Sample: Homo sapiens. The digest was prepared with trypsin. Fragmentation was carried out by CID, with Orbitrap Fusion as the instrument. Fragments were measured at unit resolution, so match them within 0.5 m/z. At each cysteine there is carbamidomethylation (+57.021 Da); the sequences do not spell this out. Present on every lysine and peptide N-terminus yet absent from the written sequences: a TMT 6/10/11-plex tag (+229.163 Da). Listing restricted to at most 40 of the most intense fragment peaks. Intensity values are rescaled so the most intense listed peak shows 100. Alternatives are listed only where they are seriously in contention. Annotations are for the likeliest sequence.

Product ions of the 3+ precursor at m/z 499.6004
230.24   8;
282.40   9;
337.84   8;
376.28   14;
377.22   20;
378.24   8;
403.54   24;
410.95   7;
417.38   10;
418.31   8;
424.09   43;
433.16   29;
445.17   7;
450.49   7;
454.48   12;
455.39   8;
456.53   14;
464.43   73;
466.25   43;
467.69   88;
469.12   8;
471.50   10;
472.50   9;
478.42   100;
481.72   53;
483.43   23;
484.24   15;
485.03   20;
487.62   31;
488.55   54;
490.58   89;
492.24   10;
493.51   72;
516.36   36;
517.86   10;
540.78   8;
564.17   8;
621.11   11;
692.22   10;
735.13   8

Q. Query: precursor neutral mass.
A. Applying (m/z − 1.00728) × 3 yields 1495.779 Da.

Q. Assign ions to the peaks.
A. 417.38 -> y(3) +QNR; 564.17 -> y(4) +M(+15.99); 692.22 -> y(5) +Q; 410.95 -> y(6)^2 +E; 516.36 -> y(8)^2 +PL; 466.25 -> b(2) +HV; 403.54 -> b(5)^2 +PLE; 540.78 -> b(7)^2 +QM(+15.99); 467.69 -> y(7)^2 or b(6)^2; 493.51 -> p-H2O^3

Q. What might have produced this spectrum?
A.
#1 HVPLEQM(+15.99)QNR | 90%

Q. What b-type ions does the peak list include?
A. b2, b5 and b7.

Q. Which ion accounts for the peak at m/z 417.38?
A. The peak at m/z 417.38 is assigned to y(3), which represents the last 3 residues (QNR), charge 1+.